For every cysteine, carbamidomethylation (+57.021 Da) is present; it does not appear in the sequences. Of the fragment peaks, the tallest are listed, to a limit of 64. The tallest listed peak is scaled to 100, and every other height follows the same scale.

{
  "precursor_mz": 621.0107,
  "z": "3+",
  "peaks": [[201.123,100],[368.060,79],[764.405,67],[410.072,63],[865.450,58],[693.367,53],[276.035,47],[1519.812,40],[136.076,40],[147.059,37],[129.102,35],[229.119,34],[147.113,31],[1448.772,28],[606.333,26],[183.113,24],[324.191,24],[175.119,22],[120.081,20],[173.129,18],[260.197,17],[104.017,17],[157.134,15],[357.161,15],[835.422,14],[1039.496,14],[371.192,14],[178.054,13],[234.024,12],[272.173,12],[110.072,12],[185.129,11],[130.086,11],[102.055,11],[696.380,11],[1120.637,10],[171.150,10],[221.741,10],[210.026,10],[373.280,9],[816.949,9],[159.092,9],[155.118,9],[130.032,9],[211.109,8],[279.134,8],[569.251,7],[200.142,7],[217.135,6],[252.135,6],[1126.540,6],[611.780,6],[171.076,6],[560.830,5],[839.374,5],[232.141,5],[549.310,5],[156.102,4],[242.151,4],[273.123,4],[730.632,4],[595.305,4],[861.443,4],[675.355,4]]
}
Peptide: EVLAGN[Deamidated]GVGPNKDHVLLK - 0.85
Mods: deamidation on N6
Chemical formula: C82H137N23O26
Theoretical neutral mass: 1860.0105 Da
Precursor mass error: -0.1 ppm
Bond coverage: 8 of 17
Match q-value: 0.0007
Order not fixed by the main ion series: E1-V2, N6-V8, G9-V15
What each peak is:
ion	m/z
y1	147.113
y2	260.197
y3	373.280
y10	1120.637
y10^2	560.830
y13^2	696.380
y14	1448.772
y15	1519.812
y16^2	816.949
b2	229.119
y1-H2O	129.102
y1-NH3	130.086
b2-H2O	211.109
b3-H2O	324.191
a1	102.055
a2	201.123
int LAG	242.151
immonium H	110.072

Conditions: The protease here was trypsin. Instrument = Orbitrap Fusion. Multiply charged fragments may be listed at their singly charged m/z, since the data were charge-deconvoluted.